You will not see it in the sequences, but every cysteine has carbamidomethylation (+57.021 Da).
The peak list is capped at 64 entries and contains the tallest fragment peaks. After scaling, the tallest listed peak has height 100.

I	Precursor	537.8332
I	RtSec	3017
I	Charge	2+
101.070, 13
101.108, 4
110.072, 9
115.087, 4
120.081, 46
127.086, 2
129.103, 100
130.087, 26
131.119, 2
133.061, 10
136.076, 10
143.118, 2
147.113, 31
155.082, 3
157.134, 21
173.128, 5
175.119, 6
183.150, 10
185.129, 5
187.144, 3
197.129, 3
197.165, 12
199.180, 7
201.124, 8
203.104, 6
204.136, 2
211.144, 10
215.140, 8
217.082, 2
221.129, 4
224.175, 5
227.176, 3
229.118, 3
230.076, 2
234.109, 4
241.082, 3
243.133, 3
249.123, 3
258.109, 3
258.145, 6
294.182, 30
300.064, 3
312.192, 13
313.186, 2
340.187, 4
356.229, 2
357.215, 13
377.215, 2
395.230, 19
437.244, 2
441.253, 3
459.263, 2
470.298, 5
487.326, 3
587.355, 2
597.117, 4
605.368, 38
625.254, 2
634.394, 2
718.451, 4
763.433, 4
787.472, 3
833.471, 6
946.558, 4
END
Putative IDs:
1. KLDIPLTFK (confidence 0.99)
Calculated mass: 1073.6485 Da
Backbone bonds with an ion: 7 of 8
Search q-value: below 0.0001
Stretches of unproven order: P5-L6
Peak identities: y(1)-H2O 129.103 | F immonium 120.081 | y(5) 605.368 | y(1) 147.113 | y(2) 294.182 | y(1)-NH3 130.087 | y(3) 395.230 | b(3) 357.215 | PLT internal 312.192 | IP-CO internal 183.150 | IP internal 211.144 | LD-CO internal 201.124 | LT internal 215.140 | y(7) 833.471 | b(4) 470.298 | b(2)-H2O 224.175 | TF-CO internal 221.129 | y(6) 718.451 | y(8) 946.558 | a(1) 101.108 | b(3)-NH3 340.187 | LT-H2O internal 197.129 | LD internal 229.118 | TF internal 249.123 | LT-CO internal 187.144 | y(5)-H2O 587.355 | y(3)-H2O 377.215 | PLTF internal 459.263
Likely also present: ALQEFLQVK, 2+, precursor 538.31. Ions: b(2) 185.129 | b(3) 313.186 | y(4) 487.326 | y(5) 634.394 | y(6) 763.433

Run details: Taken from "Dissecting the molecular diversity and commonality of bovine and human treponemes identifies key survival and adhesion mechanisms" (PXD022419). Recorded for this sample: material: cell pellet. Enzymatic digestion was performed using trypsin. What were the spectra measured on? Q Exactive.